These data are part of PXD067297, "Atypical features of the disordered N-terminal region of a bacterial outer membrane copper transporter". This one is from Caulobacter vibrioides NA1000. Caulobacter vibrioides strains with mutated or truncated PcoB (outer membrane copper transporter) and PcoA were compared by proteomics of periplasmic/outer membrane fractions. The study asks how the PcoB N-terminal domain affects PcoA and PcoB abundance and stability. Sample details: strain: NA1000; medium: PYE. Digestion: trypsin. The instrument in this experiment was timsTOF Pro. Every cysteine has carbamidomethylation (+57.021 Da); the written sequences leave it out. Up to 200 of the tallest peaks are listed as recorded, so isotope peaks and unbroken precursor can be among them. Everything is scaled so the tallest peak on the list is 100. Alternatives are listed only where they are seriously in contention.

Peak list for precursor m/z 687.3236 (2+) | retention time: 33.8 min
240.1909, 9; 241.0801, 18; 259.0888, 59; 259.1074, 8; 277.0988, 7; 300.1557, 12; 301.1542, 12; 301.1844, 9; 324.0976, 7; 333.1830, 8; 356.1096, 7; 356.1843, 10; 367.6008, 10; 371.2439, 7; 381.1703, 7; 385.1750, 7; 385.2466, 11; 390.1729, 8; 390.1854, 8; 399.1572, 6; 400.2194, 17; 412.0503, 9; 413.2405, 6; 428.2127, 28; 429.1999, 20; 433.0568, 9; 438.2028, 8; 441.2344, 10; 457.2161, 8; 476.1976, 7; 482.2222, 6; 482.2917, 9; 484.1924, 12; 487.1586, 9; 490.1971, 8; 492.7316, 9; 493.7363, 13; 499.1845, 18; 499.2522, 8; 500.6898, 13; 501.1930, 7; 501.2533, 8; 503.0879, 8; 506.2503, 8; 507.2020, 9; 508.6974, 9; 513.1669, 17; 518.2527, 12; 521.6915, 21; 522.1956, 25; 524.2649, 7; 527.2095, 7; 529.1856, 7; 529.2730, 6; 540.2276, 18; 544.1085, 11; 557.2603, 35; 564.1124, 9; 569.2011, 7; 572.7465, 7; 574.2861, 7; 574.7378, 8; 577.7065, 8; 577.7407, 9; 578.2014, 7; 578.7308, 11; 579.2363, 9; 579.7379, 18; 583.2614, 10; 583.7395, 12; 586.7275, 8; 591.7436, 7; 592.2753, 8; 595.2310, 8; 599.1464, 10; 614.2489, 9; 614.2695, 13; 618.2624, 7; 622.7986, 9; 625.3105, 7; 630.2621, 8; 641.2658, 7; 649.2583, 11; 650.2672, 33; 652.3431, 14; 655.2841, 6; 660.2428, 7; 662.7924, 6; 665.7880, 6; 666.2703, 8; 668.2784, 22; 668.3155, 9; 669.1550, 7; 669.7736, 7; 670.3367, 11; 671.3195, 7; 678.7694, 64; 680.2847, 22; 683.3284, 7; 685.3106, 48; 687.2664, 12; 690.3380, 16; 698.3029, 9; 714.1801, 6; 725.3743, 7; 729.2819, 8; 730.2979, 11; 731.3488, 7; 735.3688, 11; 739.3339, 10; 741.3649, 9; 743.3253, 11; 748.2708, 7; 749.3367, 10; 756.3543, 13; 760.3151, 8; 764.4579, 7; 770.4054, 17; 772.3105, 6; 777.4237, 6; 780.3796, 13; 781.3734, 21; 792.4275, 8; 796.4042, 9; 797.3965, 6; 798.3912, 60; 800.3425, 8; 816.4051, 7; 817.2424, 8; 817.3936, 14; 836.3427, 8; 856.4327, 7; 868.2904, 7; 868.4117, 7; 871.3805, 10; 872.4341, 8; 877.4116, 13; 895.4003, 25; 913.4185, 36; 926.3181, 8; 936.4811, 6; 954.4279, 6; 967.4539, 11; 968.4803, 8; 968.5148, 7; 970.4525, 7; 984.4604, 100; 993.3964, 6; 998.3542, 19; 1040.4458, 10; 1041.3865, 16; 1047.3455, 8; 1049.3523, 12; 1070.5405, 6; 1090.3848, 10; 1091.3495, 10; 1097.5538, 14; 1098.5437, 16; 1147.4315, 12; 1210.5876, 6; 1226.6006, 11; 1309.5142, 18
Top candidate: ALDQEQLDALEE
Confidence: 0.99
Competing matches: none close
Modified residues: none
Chemical formula: C57H92N14O25
Calculated monoisotopic mass: 1372.6358 Da
Bond coverage: 9 of 11
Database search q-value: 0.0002
Species: Caulobacter vibrioides
Specificity: one end was not made by the enzyme
Order not shown by the fragments: A1-D3
Ions assigned: y2-18 = 259.0888, y2 = 277.0988, b3 = 300.1557, y3 = 390.1854, a4 = 400.2194, int(LDAL) = 413.2405, b4 = 428.2127, int(DALE) = 429.1999, int(QEQL) = 499.2522, int(DQEQ) = 501.1930, b5-17 = 540.2276, b5 = 557.2603, b6-17 = 668.2784, y6-18 = 671.3195, b6 = 685.3106, a7 = 770.4054, b7-18 = 780.3796, b7-17 = 781.3734, b7 = 798.3912, y7 = 817.3936, b8-18 = 895.4003, b8 = 913.4185, b9-17 = 967.4539, b9 = 984.4604, b10 = 1097.5538, b11 = 1226.6006